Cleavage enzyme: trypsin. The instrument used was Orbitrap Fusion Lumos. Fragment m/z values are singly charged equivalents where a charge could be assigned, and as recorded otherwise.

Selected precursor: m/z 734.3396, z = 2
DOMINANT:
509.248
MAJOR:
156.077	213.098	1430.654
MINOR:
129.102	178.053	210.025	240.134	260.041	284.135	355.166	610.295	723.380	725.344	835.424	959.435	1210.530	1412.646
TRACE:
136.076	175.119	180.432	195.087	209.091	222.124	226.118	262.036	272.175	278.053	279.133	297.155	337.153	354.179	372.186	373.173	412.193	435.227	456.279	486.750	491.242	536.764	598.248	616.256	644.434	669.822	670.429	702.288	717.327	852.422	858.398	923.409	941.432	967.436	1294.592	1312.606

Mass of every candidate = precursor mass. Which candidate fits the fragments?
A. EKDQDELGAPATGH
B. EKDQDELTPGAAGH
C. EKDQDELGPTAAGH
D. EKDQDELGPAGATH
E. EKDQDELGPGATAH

B

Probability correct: 0.99
Assigned peaks: 156.077 [y1] | 195.087 [y2-H2O] | 213.098 [y2] | 226.118 [int. PGA] | 240.134 [b2-H2O] | 284.135 [y3] | 297.155 [int. PGAA] | 354.179 [int. PGAAG] | 355.166 [y4] | 372.186 [int. KDQ] | 373.173 [b3] | 412.193 [y5] | 509.248 [y6] | 598.248 [b5-H2O] | 610.295 [y7] | 616.256 [b5] | 669.822 [y13++] | 723.380 [y8] | 725.344 [precursor-H2O++] | 852.422 [y9] | 858.398 [b7] | 941.432 [b8-H2O] | 959.435 [b8] | 967.436 [y10] | 1210.530 [y12] | 1294.592 [b13-H2O] | 1312.606 [b13]